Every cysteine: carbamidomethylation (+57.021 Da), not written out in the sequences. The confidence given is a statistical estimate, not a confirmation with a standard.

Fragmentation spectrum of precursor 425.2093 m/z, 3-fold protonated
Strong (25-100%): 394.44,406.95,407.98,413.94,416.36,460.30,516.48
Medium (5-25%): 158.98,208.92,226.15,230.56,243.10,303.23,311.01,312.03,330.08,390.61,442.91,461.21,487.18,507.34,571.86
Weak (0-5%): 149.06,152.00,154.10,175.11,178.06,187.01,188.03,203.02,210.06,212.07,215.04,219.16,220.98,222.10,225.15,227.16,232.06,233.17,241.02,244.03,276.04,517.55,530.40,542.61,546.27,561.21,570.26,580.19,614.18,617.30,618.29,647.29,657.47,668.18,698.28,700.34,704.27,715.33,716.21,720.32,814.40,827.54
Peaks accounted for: y1 (175.11), y2 (303.23), y3 (416.36), y4 (530.40), y6^2 (394.44), y8^2 (516.48), b2 (243.10), b4 (487.18), y7-H2O^2 (442.91), b2-NH3 (226.15)
Plausible peptides:
- NQEDEKNLQR 99%
Elemental formula: C50H84N18O21 | Theoretical neutral mass: 1272.6058 Da | Explained intensity: 29% | Bond coverage: 6 of 9 | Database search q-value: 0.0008 | From protein: Regulator of Ty1 transposition protein 102 (RTT102, P53330)

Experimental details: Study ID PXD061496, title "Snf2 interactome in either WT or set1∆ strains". This one is from Saccharomyces cerevisiae. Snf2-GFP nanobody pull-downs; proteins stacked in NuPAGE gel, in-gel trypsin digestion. Sample conditions: material: Snf2-GFP affinity purification; extract: GFP nanobody pull-down, in-gel trypsin digest. Protein cleavage by trypsin. The mass spectrometer was Orbitrap Fusion. MS2 resolution: low (0.5 m/z tolerance).